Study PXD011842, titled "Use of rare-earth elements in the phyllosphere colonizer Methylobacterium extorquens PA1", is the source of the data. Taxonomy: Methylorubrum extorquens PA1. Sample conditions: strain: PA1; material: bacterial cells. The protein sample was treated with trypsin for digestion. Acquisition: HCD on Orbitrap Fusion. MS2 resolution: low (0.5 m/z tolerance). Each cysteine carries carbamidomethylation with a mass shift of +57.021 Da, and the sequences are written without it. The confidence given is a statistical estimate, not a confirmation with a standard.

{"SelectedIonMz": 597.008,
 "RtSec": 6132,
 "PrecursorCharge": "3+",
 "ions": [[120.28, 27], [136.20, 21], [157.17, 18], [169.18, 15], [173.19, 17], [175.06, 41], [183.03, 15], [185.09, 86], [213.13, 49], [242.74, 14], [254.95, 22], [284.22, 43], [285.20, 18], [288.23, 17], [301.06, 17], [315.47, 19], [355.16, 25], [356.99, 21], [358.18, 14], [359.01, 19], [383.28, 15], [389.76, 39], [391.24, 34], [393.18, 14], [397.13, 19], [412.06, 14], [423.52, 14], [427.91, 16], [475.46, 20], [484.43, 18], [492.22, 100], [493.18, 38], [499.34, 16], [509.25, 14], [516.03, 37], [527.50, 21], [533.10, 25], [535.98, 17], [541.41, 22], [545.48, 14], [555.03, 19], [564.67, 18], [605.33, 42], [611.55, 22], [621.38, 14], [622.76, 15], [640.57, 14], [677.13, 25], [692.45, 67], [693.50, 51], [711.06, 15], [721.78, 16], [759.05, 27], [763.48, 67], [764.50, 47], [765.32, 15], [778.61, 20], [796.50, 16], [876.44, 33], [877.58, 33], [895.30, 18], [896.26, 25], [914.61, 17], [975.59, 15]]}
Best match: VLALSGVSSVLASLTSER
Estimated confidence: 99%
Other candidates: none in contention
Modified residues: none; Chemical formula: C77H137N21O27; Monoisotopic mass: 1787.9993 Da; Share of listed intensity explained: 42%; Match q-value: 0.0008
What each peak is: 175.06: y1+, 391.24: y3+, 492.22: y4+, 605.33: y5+, 692.45: y6+, 763.48: y7+, 876.44: y8+, 975.59: y9+, 213.13: b2+, 284.22: b3+, 484.43: b5+, 541.41: b6+, 157.17: y1-H2O+, 796.50: b9-H2O+, 185.09: a2+, 640.57: b14-H2O++ or b7+, 493.18: y4+ 13C